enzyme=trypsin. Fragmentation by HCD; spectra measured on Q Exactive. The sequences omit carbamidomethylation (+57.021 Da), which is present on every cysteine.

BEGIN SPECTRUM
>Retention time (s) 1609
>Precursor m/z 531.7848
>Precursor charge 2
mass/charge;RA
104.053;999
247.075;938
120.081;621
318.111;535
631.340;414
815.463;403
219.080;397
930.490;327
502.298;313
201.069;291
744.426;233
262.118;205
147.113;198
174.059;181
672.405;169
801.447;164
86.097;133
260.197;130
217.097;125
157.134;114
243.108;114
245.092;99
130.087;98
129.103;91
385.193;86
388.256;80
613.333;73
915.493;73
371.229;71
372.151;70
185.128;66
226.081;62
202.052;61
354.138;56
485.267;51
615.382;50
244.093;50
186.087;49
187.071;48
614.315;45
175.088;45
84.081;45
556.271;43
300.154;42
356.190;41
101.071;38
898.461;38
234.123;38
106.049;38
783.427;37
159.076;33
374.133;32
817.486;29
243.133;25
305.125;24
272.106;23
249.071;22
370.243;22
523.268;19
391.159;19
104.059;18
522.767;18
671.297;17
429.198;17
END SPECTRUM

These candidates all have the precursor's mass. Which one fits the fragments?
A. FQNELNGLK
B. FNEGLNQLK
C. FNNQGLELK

Option B, FNEGLNQLK. Tally of matched b and y ions: 3 for A, 10 for B and 5 for C.

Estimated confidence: almost certain, 99%
Fragment annotation: 120.081: immonium F, 502.298: y4, 262.118: b2, 147.113: y1, 672.405: y6, 801.447: y7, 86.097: immonium L/I, 260.197: y2, 245.092: b2-NH3, 130.087: y1-NH3, 129.103: y1-H2O, 388.256: y3, 915.493: y8, 371.229: y3-NH3, 485.267: y4-NH3, 615.382: y5, 84.081: immonium K-NH3, 300.154: EGL internal, 356.190: LNQ internal, 101.071: immonium Q, 898.461: y8-NH3, 234.123: a2, 374.133: b3-NH3, 370.243: y3-H2O, 523.268: p-NH3++, 391.159: b3